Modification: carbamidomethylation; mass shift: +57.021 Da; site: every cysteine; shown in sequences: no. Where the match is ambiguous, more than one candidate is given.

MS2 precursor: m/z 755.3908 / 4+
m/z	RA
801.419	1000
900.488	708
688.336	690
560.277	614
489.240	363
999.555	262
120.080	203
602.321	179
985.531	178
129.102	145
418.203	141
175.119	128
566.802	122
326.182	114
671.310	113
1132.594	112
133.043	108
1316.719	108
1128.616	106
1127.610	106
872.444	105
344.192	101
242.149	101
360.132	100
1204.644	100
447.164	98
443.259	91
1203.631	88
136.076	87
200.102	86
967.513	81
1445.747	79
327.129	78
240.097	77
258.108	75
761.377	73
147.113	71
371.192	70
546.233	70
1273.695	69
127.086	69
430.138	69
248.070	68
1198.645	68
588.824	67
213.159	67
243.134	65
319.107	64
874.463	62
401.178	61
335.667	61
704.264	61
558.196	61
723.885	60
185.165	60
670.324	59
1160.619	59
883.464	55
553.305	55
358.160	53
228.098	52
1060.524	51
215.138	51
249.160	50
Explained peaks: 120.080 [imm F]; 133.043 [imm C(cam)]; 175.119 [y1]; 185.165 [internal VL-CO]; 200.102 [internal AQ]; 213.159 [internal VL]; 215.138 [internal EL-CO]; 240.097 [internal EQ-H2O]; 242.149 [internal LQ]; 243.134 [internal EL]; 248.070 [internal SC]; 258.108 [internal EQ]; 319.107 [internal SCA]; 326.182 [b3-H2O]; 335.667 [y6-H2O++]; 344.192 [b3]; 358.160 [internal DEL]; 360.132 [internal CAQ]; 371.192 [internal LEQ]; 401.178 [y3-NH3]; 418.203 [y3]; 443.259 [b4]; 447.164 [internal QSCA]; 489.240 [y4]; 560.277 [y5]; 566.802 [b10++]; 602.321 [b11++]; 670.324 [y6-H2O]; 671.310 [y6-NH3]; 688.336 [y6]; 801.419 [y7]; 872.444 [b8]; 883.464 [y8-NH3]; 900.488 [y8]; 967.513 [b9-H2O]; 985.531 [b9]; 999.555 [y9]; 1127.610 [y10]; 1128.616 [y10 13C]; 1132.594 [b10]; 1198.645 [y11]; 1203.631 [b11]; 1204.644 [b11 13C]; 1316.719 [b12]; 1445.747 [b13]
Candidate: (+43.01)-ATKVGKDELFALEQSCAQVVLQAANER, 0.99
Molecular formula: C128H212N38O44S
Intensity explained: 85%
Cleavages seen: 18 of 26
Measured neutral mass: 3017.534 Da
Residues the ladder does not order: A1-K3, G5-E8, Q14-C16, N25-E26

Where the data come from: Taxonomy: Homo sapiens. Conditions of this sample: clinical group: histologically normal; time: fetal; material: testis; extract: basic reversed-phase peptide fractionation; method: basic reversed-phase fractionation, LTQ Orbitrap Elite; fraction: 07. The proteins underwent trypsin digestion. Spectra were acquired by HCD fragmentation.